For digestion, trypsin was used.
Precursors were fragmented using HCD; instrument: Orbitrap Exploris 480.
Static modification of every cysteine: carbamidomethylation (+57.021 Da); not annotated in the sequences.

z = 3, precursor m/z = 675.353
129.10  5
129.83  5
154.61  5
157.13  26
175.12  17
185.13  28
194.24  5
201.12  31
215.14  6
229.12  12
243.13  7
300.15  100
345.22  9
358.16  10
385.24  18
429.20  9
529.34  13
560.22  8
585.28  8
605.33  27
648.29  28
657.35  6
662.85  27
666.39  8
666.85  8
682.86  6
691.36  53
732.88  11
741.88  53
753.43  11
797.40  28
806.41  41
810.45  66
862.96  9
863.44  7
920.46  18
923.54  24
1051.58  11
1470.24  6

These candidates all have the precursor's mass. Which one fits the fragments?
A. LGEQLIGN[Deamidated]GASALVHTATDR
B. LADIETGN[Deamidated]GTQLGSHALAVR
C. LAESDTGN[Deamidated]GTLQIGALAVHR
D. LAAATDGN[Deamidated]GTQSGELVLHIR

Which one? B, LADIETGN[Deamidated]GTQLGSHALAVR.

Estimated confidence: almost certain, 98%
Peak annotations: 300.15 = b3, 810.45 = y8, 691.36 = y14^2, 741.88 = y15^2, 806.41 = y16^2, 201.12 = internal DI-CO, 185.13 = b2, 797.40 = y16-H2O^2, 662.85 = y13^2, 605.33 = y12^2, 157.13 = a2, 923.54 = y9, 920.46 = y18^2, 175.12 = y1, 529.34 = y5, 229.12 = internal DI, 732.88 = y15-H2O^2, 753.43 = y7, 358.16 = internal DIE, 345.22 = y3, 429.20 = internal ADIE, 666.39 = y6, 243.13 = internal IE, 215.14 = internal IE-CO